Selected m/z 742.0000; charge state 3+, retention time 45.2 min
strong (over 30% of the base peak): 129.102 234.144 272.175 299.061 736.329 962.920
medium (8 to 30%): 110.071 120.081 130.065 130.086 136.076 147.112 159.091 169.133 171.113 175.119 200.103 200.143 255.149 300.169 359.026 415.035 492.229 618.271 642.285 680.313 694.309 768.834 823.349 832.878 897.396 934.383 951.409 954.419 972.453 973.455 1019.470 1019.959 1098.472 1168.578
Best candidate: WIMEKTAEHFQEAMEESK
Estimated confidence: 90%
Elemental formula: C97H146N24O32S2; Calculated monoisotopic mass: 2222.9976 Da; Precursor error: -8.7 ppm; Protein's organism: Homo sapiens; Residues whose order the peaks leave open: T6-E8, A13-M14
Assigned peaks: a2 272.175 | y16 2+ 962.920 | y1-H2O 129.102 | prec-NH3 3+ 736.329 | y2 234.144 | b2 300.169 | immonium W 159.091 | y15 2+ 897.396 | y14 2+ 832.878 | immonium F 120.081 | y9 1098.472 | y8 951.409 | y1 147.112 | immonium H 110.071 | y7 823.349 | y16 3+ 642.285 | y13 2+ 768.834 | y1-NH3 130.086 | y6 694.309 | y4 492.229 | y17 2+ 1019.470 | y16-NH3 2+ 954.419 | b8-NH3 M+1 973.455 | y10 2+ 618.271 | b8-NH3 972.453 | y8-NH3 934.383

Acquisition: The biological source of the sample is Homo sapiens. Proteins were proteolysed with trypsin. These are HCD spectra.